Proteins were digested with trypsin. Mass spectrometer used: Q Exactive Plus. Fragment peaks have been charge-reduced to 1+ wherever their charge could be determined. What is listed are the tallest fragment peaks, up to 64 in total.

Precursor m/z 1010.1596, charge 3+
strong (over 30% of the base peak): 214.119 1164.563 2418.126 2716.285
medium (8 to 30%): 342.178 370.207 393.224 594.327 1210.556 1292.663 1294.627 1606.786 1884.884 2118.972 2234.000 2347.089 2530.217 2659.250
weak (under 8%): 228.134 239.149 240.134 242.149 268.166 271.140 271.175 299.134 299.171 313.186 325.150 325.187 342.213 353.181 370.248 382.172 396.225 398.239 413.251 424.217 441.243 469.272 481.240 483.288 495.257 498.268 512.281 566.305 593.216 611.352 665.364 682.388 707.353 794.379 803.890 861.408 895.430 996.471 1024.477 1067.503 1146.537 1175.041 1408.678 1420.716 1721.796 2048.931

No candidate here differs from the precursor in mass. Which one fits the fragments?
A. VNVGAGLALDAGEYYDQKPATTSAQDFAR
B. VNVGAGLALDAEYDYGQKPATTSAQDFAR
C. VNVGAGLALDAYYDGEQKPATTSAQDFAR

Best fit: C
Matched b and y ions per candidate: 24 for A, 24 for B and 29 for C.

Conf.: 0.99
Marked peaks:
214.119: b2
228.134: int(VGA)
242.149: int(AGL)
271.140: int(NVG)
299.171: int(GAGL)
313.186: b3
342.178: int(NVGA)
342.213: a4
353.181: b4-NH3
370.207: b4
393.224: y3
398.239: int(KPAT)
413.251: a5
424.217: b5-NH3
441.243: b5
481.240: b6-NH3
498.268: b6
594.327: b7-NH3
611.352: b7
665.364: b8-NH3
682.388: b8
707.353: y6
794.379: y7
803.890: y15++
861.408: y16++
895.430: y8
996.471: y9
1024.477: y18++
1067.503: y10
1146.537: y11-H2O
1164.563: y11
1292.663: y12
1294.627: y24++
1420.716: y13
1606.786: y15
1721.796: y16
1884.884: y17
2118.972: y19
2234.000: y20
2347.089: y21
2418.126: y22
2659.250: y25
2716.285: y26